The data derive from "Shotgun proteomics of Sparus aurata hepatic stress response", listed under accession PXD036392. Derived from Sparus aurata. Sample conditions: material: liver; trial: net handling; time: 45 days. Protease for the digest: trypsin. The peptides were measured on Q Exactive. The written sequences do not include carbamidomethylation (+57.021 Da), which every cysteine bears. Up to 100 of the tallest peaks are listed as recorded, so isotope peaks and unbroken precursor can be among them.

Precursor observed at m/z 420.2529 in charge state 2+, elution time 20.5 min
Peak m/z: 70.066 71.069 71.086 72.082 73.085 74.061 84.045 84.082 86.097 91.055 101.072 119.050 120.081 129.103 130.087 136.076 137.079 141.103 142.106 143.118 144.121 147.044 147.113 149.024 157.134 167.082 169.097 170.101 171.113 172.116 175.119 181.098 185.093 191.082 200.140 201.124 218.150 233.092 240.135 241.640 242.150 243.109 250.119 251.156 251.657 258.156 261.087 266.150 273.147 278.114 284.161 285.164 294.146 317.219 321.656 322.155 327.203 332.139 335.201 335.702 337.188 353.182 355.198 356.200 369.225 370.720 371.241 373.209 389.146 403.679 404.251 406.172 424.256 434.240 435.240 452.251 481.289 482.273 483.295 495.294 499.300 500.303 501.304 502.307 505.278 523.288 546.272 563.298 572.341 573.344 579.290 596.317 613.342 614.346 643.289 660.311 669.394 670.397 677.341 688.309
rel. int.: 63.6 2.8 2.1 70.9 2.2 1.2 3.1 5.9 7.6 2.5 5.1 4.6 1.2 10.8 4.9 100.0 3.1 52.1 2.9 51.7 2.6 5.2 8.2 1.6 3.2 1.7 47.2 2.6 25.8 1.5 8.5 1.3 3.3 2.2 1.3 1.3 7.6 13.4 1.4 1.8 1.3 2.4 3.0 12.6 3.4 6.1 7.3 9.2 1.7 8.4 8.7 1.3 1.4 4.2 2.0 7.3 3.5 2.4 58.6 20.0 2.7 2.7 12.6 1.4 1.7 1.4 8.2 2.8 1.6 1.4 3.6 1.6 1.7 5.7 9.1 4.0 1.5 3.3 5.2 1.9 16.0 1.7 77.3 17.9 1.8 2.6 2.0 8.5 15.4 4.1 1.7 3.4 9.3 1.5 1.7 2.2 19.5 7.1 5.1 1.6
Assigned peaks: 70.066: P immonium; 71.069: P immonium 13C; 72.082: V immonium; 73.085: V immonium 13C; 84.082: K-17 immonium; 129.103: y1-18; 130.087: y1-17; 141.103: int(AP-28); 142.106: int(AP-28) 13C; 143.118: a2; 144.121: a2 13C; 147.113: y1; 167.082: int(PS-18); 169.097: int(AP); 170.101: int(AP) 13C; 171.113: b2; 172.116: b2 13C; 185.093: int(PS); 200.140: y2-18; 201.124: y2-17; 218.150: y2; 240.135: int(APA); 242.150: y5-18^2; 251.156: y5^2; 251.657: y5^2 13C; 266.150: int(PAP); 284.161: int(PSV); 285.164: int(PSV) 13C; 317.219: y3; 335.201: y7^2; 335.702: y7^2 13C; 337.188: int(APAP); 353.182: int(PAPS); 355.198: int(APSV); 356.200: int(APSV) 13C; 370.720: y8^2; 404.251: y4; 452.251: int(PAPSV); 483.295: y5-18; 495.294: a6; 501.304: y5; 502.307: y5 13C; 505.278: b6-18; 523.288: b6; 572.341: y6; 573.344: y6 13C; 669.394: y7; 670.397: y7 13C
ID: VAPAPSVAK [99%]
PTMs: none | Formula: C38H66N10O11 | Theoretical neutral mass: 838.4913 Da | Intensity explained: 69% | Cleavages seen: 8 of 8 | Order taken from the database: none